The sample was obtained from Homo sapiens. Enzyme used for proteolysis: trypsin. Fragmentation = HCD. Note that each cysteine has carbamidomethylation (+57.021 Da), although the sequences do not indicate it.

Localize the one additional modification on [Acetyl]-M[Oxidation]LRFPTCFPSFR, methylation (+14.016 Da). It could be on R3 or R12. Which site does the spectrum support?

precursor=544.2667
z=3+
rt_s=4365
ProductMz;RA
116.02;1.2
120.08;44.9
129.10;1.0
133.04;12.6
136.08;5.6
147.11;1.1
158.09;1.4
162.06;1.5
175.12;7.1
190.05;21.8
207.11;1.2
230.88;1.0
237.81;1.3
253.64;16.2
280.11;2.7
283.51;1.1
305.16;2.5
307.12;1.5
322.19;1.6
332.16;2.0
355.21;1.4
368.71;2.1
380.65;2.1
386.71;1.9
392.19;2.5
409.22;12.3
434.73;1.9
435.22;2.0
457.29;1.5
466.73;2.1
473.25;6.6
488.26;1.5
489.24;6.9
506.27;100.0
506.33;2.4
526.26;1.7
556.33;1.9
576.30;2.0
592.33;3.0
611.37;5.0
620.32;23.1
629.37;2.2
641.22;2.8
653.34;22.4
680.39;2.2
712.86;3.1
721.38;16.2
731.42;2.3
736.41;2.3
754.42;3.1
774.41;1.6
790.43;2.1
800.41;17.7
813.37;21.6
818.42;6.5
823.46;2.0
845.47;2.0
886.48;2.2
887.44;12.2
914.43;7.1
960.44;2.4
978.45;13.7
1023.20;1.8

A fit to y(4)+ at 506.27, b(4)+ at 620.32 and y(5)+ at 653.34 is obtained with R3 and not with R12. The modification is located at R3, i.e. [Acetyl]-M[Oxidation]LR[Methyl]FPTCFPSFR.

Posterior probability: 99%
Marked peaks: 120.08 -> Imm-F; 133.04 -> Imm-C(cam); 158.09 -> y(1)-NH3+; 162.06 -> a(1)+; 175.12 -> y(1)+; 190.05 -> b(1)+; 253.64 -> y(4)++; 305.16 -> y(2)-NH3+; 322.19 -> y(2)+; 332.16 -> internal-FPS; 392.19 -> y(3)-NH3+; 409.22 -> y(3)+; 473.25 -> b(3)+; 488.26 -> y(4)-H2O+; 489.24 -> y(4)-NH3+; 506.27 -> y(4)+; 556.33 -> b(4)-CH4SO+; 592.33 -> a(4)+; 620.32 -> b(4)+; 653.34 -> y(5)+; 712.86 -> y(11)-NH3++; 721.38 -> y(11)++; 790.43 -> a(6)+; 800.41 -> b(6)-H2O+; 813.37 -> y(6)+; 818.42 -> b(6)+; 914.43 -> y(7)+; 960.44 -> b(7)-H2O+; 978.45 -> b(7)+